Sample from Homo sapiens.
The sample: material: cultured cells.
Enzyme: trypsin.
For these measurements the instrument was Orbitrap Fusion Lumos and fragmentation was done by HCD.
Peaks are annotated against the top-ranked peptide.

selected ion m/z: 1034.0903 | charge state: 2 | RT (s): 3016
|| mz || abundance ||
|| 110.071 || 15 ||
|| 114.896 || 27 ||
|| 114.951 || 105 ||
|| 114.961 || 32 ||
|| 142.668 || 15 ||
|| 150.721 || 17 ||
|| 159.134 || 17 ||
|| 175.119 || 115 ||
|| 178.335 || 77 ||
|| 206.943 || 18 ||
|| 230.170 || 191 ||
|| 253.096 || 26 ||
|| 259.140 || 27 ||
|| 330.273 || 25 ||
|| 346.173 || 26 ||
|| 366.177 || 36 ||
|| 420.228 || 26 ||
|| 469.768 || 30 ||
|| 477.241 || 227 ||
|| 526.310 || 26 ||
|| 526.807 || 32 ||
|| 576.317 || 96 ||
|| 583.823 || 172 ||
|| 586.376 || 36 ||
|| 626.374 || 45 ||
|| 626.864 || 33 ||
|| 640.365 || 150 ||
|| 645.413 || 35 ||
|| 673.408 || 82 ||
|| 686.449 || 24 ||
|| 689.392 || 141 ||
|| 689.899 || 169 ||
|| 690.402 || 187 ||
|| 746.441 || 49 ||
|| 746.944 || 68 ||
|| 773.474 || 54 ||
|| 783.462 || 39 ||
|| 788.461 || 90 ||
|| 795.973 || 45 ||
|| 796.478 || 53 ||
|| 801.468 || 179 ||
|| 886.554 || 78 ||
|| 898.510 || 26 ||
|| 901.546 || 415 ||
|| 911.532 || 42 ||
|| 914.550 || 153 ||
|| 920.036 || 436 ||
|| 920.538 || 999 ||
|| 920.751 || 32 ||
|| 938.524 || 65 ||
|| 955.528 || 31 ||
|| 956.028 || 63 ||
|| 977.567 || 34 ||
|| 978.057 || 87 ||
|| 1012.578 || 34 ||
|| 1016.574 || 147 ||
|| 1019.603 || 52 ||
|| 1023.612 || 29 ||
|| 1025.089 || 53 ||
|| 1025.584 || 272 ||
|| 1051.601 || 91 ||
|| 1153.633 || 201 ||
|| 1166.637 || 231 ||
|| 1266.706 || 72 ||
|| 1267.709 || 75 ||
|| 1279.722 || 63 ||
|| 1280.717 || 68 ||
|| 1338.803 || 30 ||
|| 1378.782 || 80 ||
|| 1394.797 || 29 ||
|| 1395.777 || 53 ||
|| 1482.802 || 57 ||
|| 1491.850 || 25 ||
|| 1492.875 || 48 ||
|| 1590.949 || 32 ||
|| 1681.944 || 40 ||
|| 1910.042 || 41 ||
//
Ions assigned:
ion	m/z
y1	175.12
y5	477.24
y7	689.39
y8	788.46
y9	901.55
y10	1016.57
y11	1153.63
y12	1266.71
y15++	920.04
b3	586.38
b4	673.41
b5	801.47
b6	914.55
b7	1051.60
b8	1166.64
b8++	583.82
b9	1279.72
b9++	640.37
b10	1378.78
b10++	689.90
b11++	746.44
b12	1590.95
b12++	795.97
y2-NH3	259.14
y3-NH3	346.17
y15-NH3++	911.53
b5-H2O	783.46
b16-NH3++	938.52
a4	645.41
a5	773.47
a6	886.55
a7	1023.61
prec-H2O++	1025.09
prec-NH3++	1025.58
internal HD	253.10
internal IHD	366.18
imm. H	110.07
whole tag	230.17
b10++ 13C	690.40
b11++ 13C	746.94
b12++ 13C	796.48
y12 13C	1267.71
b9 13C	1280.72
Call: LDK[TMT6plex]SQIHDIVLVGGSTR (confidence 0.99)
Calculated monoisotopic mass: 2066.1687 Da
Precursor error: -1.3 ppm
Cleavages seen: 12 of 16
From protein: Heat shock cognate 71 kDa protein (HSPA8, P11142)